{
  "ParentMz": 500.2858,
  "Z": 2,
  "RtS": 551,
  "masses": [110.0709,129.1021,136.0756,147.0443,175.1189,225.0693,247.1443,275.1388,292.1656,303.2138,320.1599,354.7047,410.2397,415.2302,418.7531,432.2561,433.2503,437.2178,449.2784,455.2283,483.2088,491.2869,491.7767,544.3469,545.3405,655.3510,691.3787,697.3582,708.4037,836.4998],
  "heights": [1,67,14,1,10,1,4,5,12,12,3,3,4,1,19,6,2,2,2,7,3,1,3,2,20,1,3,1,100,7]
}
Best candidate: YKYLEKR (confidence 0.99)
Elemental formula: C47H74N12O12; Calculated monoisotopic mass: 998.5549 Da; Explained intensity: 72%; Bonds covered: 6 of 6; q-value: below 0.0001; Precursor neutral mass: 998.557 Da; Stretches of unproven order: none
Annotation:
175.1189	y1
303.2138	y2
432.2561	y3
545.3405	y4
708.4037	y5
354.7047	y5 2+
836.4998	y6
418.7531	y6 2+
292.1656	b2
455.2283	b3
697.3582	b5
415.2302	y3-NH3
691.3787	y5-NH3
410.2397	y6-NH3 2+
275.1388	b2-NH3
437.2178	b3-H2O
491.7767	p-NH3 2+
136.0756	Y immonium

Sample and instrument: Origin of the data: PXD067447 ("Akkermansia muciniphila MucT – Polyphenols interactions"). Taxonomy: Akkermansia muciniphila ATCC BAA-835. Experimental condition: strain: MucT (ATCC BAA-835); material: cells; medium: basal medium; treatment: vehicle control; time: 21 h. The protease used was trypsin. Note that the data were acquired on Orbitrap Exploris 480 with HCD fragmentation.